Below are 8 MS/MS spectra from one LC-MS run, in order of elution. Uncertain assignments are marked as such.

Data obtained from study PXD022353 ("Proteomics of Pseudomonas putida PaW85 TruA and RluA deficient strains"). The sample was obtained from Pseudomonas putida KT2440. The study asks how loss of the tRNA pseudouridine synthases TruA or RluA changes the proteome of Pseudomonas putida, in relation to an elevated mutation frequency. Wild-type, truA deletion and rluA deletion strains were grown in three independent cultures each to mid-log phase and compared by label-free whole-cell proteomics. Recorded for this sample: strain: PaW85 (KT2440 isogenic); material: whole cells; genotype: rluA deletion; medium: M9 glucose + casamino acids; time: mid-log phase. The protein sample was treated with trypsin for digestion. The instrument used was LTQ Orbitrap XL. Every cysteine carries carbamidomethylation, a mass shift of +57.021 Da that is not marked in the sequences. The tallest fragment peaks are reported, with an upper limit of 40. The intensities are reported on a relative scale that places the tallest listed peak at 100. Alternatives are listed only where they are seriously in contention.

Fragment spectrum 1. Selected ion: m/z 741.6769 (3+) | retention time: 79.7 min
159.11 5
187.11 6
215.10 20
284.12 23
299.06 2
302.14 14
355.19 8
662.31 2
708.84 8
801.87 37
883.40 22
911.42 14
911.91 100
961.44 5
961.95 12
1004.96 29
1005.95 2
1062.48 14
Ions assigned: 662.31 = y6+, 708.84 = y13++, 801.87 = y15++ +GE, 883.40 = y16++ +Y, 911.91 = y17++ +G, 961.44 = y18++ +V, 1004.96 = y19++ +S, 215.10 = b2+ +VD, 302.14 = b3+ +S, 284.12 = b3-H2O+, 187.11 = a2+, 961.95 = y18++ 13C
Candidate: VDSVGYGETRPVADN[Deamidated]ATEEGR
Confidence in the match: medium
Could also be: none close
Observed mass: 2222.009 Da

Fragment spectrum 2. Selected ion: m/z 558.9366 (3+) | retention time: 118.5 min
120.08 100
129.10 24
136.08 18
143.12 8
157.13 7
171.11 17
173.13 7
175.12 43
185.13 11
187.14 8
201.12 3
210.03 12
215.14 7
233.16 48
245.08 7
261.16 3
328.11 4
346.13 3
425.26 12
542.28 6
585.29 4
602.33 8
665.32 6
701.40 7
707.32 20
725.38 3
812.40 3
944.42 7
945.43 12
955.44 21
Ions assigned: 175.12 = y1+ +R, 425.26 = y3+ +HL, 725.38 = y5+ +YH, 955.44 = y7+ +DD, 585.29 = y9++ +TI, 707.32 = y11++ +DE, 261.16 = b2+ +FL, 233.16 = a2+, 187.14 = internal TI-CO, 215.14 = internal TI, 245.08 = internal DE, 328.11 = internal DET-H2O, 346.13 = internal DET, 120.08 = Imm-F, 136.08 = Imm-Y
Candidate: FLDETIDDYHHLR with an M+1 precursor
Confidence in the match: high
Could also be: none close
Chemical formula: C75H108N20O24
Calculated mass: 1672.7845 Da
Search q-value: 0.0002
Protein match: Deoxyribodipyrimidine photo-lyase (phr, Q88PV9)
Observed mass: 1673.788 Da (M+1 peak)

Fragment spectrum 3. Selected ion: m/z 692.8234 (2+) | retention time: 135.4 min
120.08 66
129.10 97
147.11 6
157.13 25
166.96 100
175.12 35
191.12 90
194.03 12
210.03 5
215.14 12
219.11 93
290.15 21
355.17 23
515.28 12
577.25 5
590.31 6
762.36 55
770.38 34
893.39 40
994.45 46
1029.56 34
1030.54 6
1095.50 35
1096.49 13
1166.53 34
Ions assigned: 175.12 = y1+ +R, 762.36 = y6+, 893.39 = y7+ +M, 994.45 = y8+ +T, 1095.50 = y9+ +T, 1166.53 = y10+ +A, 219.11 = b2+ +AF, 290.15 = b3+ +A, 191.12 = a2+, 120.08 = Imm-F
Candidate: AFATTMTEDLQ[Deamidated]R
Confidence in the match: fairly high
Could also be: none close
Chemical formula: C58H93N15O22S
Calculated mass: 1383.6340 Da
Mass error: -1.3 ppm
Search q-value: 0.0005
Protein match: Aspartate ammonia-lyase (aspA, Q88C45)
Observed mass: 1383.632 Da

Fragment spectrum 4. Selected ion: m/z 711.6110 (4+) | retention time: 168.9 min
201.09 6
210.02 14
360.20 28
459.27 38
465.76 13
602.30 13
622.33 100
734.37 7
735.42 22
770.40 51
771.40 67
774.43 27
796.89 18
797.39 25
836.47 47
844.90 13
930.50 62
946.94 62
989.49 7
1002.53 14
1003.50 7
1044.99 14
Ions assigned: 360.20 = y3+ +GQR, 459.27 = y4+ +V, 622.33 = y5+ +Y, 735.42 = y6+ +L, 836.47 = y7+ +T, 844.90 = b14++, 946.94 = b16++ +FG, 1003.50 = b17++ +I, 1044.99 = b18-H2O++
Candidate: QREVETVEFNRDQGFGITLYVGQR with an M+2 precursor
Confidence in the match: fairly high
Could also be: none close
Chemical formula: C124H193N37O40
Calculated mass: 2840.4206 Da
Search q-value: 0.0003
Protein match: Regulatory protease (pmbA, Q88PA8)
Observed mass: 2842.415 Da (M+2 peak)

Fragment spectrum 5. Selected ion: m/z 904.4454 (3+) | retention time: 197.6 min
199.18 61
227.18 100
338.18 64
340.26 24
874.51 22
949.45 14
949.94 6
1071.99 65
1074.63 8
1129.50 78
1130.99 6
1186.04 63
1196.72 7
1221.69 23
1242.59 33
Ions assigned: 338.18 = y2+ +YR, 949.45 = y15++, 1071.99 = y18++ +GGM, 1129.50 = y19++ +D, 1186.04 = y20++ +L, 1242.59 = y21++ +I, 227.18 = b2+ +IL, 340.26 = b3+ +I, 199.18 = a2+
Candidate: ILILDGGMGTMIQSYRLEEHDYR with an M+1 precursor
Confidence in the match: fairly high
Could also be: none close
Chemical formula: C118H188N32O37S2
Calculated mass: 2709.3255 Da
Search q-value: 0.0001
Observed mass: 2710.314 Da (M+1 peak)

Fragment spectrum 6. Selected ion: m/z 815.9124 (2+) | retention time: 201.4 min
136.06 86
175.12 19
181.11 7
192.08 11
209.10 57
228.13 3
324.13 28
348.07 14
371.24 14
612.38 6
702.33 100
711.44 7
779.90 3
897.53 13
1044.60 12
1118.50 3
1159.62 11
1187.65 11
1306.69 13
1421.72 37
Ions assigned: 175.12 = y1+ +R, 371.24 = y3+ +PV, 612.38 = y5+ +LQ, 897.53 = y7+ +WV, 1044.60 = y8+ +F, 1159.62 = y9+ +D, 1306.69 = y10+ +F, 1421.72 = y11+ +D, 779.90 = y12++ +H, 209.10 = b2+ +AH, 324.13 = b3+ +D, 181.11 = a2+
Candidate: AHDFDFWVLQPVR with an M+1 precursor
Confidence in the match: high
Could also be: none close
Chemical formula: C78H108N20O19
Calculated mass: 1628.8100 Da
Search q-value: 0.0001
Protein match: Heme iron utilization protein (PP_1358, Q88N58)
Observed mass: 1629.810 Da (M+1 peak)

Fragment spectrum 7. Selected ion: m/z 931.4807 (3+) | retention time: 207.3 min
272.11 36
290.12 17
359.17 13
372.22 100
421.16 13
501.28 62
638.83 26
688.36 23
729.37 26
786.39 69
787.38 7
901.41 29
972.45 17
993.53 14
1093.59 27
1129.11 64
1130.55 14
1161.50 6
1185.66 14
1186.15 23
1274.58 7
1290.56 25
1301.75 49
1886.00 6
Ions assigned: 372.22 = y3+ +PQK, 993.53 = y17++, 1093.59 = y19++ +SL, 1129.11 = y20++ +A, 1185.66 = y21++ +I, 290.12 = b3+ +ASM, 421.16 = b4+ +M, 272.11 = b3-H2O+, 787.38 = b8-H2O+
Candidate: ASMMIASLTEQSTLRLENDTLLPQK with an M+2 precursor
Confidence in the match: fairly high
Could also be: none close
Chemical formula: C118H204N32O41S2
Calculated mass: 2789.4303 Da
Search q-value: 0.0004
Protein match: Dehydrogenase (PP_1663, Q88MB1)
Observed mass: 2791.420 Da (M+2 peak)

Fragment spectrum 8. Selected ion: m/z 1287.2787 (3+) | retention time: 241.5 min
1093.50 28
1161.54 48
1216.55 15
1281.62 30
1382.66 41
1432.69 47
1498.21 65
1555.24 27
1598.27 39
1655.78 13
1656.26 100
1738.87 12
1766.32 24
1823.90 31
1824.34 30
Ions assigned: 1161.54 = y19++, 1432.69 = y24++, 1498.21 = y25++ +M, 1598.27 = y27++ +SL, 1655.78 = y28++ +D
Candidate: VLDGYDSLMTTNLLHGFLWQNGEAMNYDRNLEK with an M+2 precursor
Confidence in the match: low
Could also be: none close
Observed mass: 3858.814 Da (M+2 peak)